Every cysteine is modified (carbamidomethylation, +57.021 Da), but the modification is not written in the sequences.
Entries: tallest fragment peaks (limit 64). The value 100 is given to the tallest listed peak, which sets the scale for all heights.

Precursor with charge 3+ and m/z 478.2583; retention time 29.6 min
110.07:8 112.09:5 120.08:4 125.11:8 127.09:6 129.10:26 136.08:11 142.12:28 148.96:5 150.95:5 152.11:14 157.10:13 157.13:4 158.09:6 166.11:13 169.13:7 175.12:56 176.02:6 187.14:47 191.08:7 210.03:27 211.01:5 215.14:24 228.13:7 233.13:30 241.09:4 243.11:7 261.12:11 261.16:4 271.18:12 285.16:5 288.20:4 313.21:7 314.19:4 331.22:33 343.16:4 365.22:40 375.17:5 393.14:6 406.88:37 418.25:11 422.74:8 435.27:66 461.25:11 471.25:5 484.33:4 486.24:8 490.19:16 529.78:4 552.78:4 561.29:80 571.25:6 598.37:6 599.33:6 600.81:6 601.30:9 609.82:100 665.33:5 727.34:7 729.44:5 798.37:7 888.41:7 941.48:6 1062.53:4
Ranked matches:
1. LTPYNDLLGDRR: 99%
PTMs: none
Error: +4.2 ppm
Matched intensity: 62%
Bonds covered: 6 of 11
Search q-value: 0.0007
Source protein: Putative N-carbamoyl-D-amino acid hydrolase (NITINOP_3272, A0A0S4L0R6)
Precursor neutral mass: 1431.753 Da
Residues whose order the peaks leave open: L1-T2, Y4-N5, L7-D10
Identified fragments:
110.07 8 n/a
112.09 5 R-17 immonium
120.08 4 n/a
125.11 8 n/a
127.09 6 n/a
129.10 26 n/a
136.08 11 Y immonium
142.12 28 n/a
148.96 5 n/a
150.95 5 n/a
152.11 14 n/a
157.10 13 n/a
157.13 4 n/a
158.09 6 y1-17
166.11 13 y2^2+
169.13 7 n/a
175.12 56 y1
176.02 6 n/a
187.14 47 a2
191.08 7 n/a
210.03 27 n/a
211.01 5 n/a
215.14 24 b2
228.13 7 n/a
233.13 30 internal-PY-28
241.09 4 n/a
243.11 7 n/a
261.12 11 internal-PY
261.16 4 n/a
271.18 12 n/a
285.16 5 n/a
288.20 4 n/a
313.21 7 y2-18
314.19 4 y2-17
331.22 33 y2
343.16 4 internal-NDL
365.22 40 y6^2+
375.17 5 internal-PYN
393.14 6 internal-YND
406.88 37 y10^3+
418.25 11 n/a
422.74 8 y7^2+
435.27 66 n/a
461.25 11 n/a
471.25 5 y8-17^2+
484.33 4 n/a
486.24 8 y4-17
490.19 16 internal-PYND
529.78 4 n/a
552.78 4 y9-17^2+
561.29 80 y9^2+
571.25 6 n/a
598.37 6 n/a
599.33 6 y5-17
600.81 6 y10-18^2+
601.30 9 y10-17^2+
609.82 100 y10^2+
665.33 5 n/a
727.34 7 n/a
729.44 5 y6
798.37 7 n/a
888.41 7 n/a
941.48 6 y8-17
1062.53 4 n/a

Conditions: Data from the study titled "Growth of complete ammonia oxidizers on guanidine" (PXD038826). This one is from Candidatus Nitrospira inopinata. Protease: trypsin. Acquired on Q Exactive HF with HCD.